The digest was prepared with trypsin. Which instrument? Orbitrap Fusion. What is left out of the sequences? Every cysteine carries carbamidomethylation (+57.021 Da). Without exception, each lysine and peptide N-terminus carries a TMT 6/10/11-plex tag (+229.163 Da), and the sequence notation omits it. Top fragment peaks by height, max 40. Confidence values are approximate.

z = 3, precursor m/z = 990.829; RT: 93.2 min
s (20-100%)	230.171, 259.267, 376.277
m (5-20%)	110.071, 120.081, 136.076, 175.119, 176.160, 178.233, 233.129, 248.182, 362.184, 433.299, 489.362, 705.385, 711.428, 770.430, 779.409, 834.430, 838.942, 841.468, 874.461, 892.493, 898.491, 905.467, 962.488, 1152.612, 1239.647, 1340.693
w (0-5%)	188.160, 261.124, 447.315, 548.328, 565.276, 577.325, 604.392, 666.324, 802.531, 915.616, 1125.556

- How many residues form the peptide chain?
  It has 24 residues.

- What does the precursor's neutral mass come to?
  2969.465 Da. Working: subtract the proton mass 1.00728 from the m/z, then multiply by 3.

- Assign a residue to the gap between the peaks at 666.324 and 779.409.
  Spacing 113.085 -> leucine or isoleucine (L/I), residue mass 113.084.

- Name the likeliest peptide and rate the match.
  SM[Oxidation]LQEAGYTVGTFTSPYIITFNER
P(correct): 0.99

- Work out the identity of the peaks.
  120.081 [immonium F]; 136.076 [immonium Y]; 175.119 [y(1)]; 230.171 [tag ion]; 565.276 [y(4)]; 577.325 [b(3)]; 666.324 [y(5)]; 705.385 [b(4)]; 770.430 [b(5)-CH4SO]; 779.409 [y(6)]; 834.430 [b(5)]; 841.468 [b(6)-CH4SO]; 892.493 [y(7)]; 898.491 [b(7)-CH4SO]; 905.467 [b(6)]; 962.488 [b(7)]; 1125.556 [b(8)]; 1152.612 [y(9)]; 1239.647 [y(10)]; 1340.693 [y(11)]

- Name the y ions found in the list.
  y1, y4, y5, y6, y7, y9, y10 and y11.

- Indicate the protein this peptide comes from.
  Dihydrofolate synthase/folylpolyglutamate synthase (folC, Q05865), residues 61 to 84.

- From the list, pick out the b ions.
  b3, b4, b5, b6, b7 and b8.

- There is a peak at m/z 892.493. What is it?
  m/z 892.493, ion y(7), the last 7 residues (IITFNER), charge 1+.